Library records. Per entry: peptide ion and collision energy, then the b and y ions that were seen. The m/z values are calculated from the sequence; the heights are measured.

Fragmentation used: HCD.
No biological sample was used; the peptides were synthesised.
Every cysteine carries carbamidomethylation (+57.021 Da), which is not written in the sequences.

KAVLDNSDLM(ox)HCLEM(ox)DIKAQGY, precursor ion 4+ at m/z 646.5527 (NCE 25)
182.081 100 y1+
200.139 8 b2+
239.103 35 y2+
299.208 6 b3+
364.701 3 b7++
367.161 3 y3+
412.292 6 b4+
422.214 3 b8++
438.198 3 y4+
471.223 5 y8++
527.319 10 b5+
548.257 3 b14+++
566.293 26 y5+
620.803 3 b11++
679.377 8 y6+
700.818 10 b12++
728.394 3 b7+
739.683 5 b19+++
757.361 16 b13++
782.369 5 b20+++
794.404 15 y7+
801.376 6 b21+++
821.882 23 b14++
843.421 11 b8+
941.440 6 y8+
952.913 15 b16++
1009.455 10 b17++
1073.502 6 b18++

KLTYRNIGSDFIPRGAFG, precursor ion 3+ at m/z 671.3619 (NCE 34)
223.108 7 y2+
242.186 7 b2+
302.664 3 y6++
343.234 2 b3+
388.724 2 b6++
445.266 1 b7++
473.777 1 b8++
507.267 2 y5+
517.293 2 b9++
574.807 14 b10++
604.320 80 y6+
648.341 8 b11++
662.398 1 b5+
704.883 1 b12++
717.404 14 y7+
753.894 3 y14++
776.441 2 b6+
831.460 1 b14++
835.426 17 y15++
864.473 40 y8+
885.950 100 y16++
895.489 3 b16++
942.492 69 y17++
946.547 2 b8+
979.500 8 y9+
1066.532 6 y10+
1123.553 13 y11+
1148.606 10 b10+
1236.637 2 y12+
1295.674 2 b11+
1350.680 3 y13+

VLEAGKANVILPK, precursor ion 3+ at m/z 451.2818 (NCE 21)
147.113 1 y1+
213.160 19 b2+
244.166 9 y2+
342.202 2 b3+
357.250 2 y3+
470.303 6 y9++
505.821 19 y10++
570.343 100 y11++
626.885 25 y12++
754.482 2 y7+
783.436 1 b8+